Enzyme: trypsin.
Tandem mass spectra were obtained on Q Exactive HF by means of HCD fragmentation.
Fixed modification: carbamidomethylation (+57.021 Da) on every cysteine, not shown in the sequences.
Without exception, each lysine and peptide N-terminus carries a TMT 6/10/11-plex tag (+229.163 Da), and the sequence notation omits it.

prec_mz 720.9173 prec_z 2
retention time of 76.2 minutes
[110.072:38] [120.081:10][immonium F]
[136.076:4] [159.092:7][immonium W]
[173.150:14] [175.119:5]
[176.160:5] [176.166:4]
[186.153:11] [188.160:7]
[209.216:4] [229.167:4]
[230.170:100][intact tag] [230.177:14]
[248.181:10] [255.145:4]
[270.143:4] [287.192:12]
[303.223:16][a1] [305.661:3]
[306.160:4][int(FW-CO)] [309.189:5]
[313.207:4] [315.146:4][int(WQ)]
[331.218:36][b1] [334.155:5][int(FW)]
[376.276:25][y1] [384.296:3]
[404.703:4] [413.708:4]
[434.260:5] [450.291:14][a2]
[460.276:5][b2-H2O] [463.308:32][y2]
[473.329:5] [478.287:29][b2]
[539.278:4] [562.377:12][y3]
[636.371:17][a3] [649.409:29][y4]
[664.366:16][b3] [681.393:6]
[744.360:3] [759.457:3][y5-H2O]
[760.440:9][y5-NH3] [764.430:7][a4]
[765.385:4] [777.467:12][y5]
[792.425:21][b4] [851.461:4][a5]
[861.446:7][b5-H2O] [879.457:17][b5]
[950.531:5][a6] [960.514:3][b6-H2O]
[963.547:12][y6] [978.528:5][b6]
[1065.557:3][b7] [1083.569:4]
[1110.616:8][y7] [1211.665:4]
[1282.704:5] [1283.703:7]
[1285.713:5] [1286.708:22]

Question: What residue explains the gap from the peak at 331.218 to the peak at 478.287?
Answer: Peak-to-peak difference 147.069; matches phenylalanine (F), residue mass 147.068.

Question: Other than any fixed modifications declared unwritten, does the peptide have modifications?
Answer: No modification to report.

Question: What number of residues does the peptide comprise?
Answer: Number of residues: 8.

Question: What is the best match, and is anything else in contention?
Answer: TFWQSVSK
Posterior probability: 0.99
Other contenders: none found

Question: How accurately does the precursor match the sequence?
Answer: m/z (calc) = 720.9162; error = +1.5 ppm.